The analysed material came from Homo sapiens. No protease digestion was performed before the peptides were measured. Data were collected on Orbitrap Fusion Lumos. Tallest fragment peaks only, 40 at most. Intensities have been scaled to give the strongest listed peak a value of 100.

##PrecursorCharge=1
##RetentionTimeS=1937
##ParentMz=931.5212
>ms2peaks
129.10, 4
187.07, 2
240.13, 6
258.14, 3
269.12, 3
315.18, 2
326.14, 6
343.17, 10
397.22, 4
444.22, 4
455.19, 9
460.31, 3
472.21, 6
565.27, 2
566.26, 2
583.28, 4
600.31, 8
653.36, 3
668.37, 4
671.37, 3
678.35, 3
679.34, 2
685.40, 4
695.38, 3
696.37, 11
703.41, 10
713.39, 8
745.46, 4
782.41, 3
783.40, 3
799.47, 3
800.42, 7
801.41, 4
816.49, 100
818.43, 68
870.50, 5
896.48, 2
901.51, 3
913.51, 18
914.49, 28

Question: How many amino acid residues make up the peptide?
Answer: The peptide has 8 residues.

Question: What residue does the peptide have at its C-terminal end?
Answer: Leucine or isoleucine [L/I].

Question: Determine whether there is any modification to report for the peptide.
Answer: No modification to report.

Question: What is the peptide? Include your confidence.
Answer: DAREKISL - 0.99

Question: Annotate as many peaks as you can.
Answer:
  187.07 b2
  240.13 EK-H2O internal
  258.14 EK internal
  315.18 a3
  343.17 b3
  444.22 a4
  455.19 b4-NH3
  460.31 y4
  472.21 b4
  583.28 b5-NH3
  600.31 b5
  685.40 a6
  695.38 b6-H2O
  696.37 b6-NH3
  713.39 b6
  745.46 y6
  782.41 b7-H2O
  783.40 b7-NH3
  799.47 y7-NH3
  800.42 b7
  816.49 y7
  913.51 parent-H2O
  914.49 parent-NH3